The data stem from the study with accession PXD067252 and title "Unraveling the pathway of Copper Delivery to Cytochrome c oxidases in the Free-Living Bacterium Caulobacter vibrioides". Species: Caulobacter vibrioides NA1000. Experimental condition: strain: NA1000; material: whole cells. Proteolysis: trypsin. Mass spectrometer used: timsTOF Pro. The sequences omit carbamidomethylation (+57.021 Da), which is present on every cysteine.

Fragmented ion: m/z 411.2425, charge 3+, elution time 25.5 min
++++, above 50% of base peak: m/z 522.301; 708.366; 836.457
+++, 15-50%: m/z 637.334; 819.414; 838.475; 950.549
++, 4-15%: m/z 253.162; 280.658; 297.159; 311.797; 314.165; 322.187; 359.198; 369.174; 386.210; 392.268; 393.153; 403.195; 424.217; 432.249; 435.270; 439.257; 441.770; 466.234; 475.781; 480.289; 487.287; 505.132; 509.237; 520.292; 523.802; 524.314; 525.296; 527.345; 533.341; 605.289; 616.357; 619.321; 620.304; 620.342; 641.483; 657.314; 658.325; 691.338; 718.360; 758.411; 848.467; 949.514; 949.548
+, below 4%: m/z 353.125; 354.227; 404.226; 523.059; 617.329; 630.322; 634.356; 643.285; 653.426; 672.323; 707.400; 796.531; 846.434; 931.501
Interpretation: GKPLKADSLFR, very high, 99%
PTMs: none; Elemental formula: C56H94N16O15; Measured neutral mass: 1230.706 Da; Residues whose order the peaks leave open: G1-K2, F10-R11
Annotation: 708.366 = y6+; 522.301 = y4+; 836.457 = y7+; 637.334 = y5+; 322.187 = y2+; 620.304 = y5-NH3+; 523.802 = y9++; 949.548 = y8+; 616.357 = precursor++; 691.338 = y6-NH3+; 435.270 = y3+; 619.321 = y5-H2O+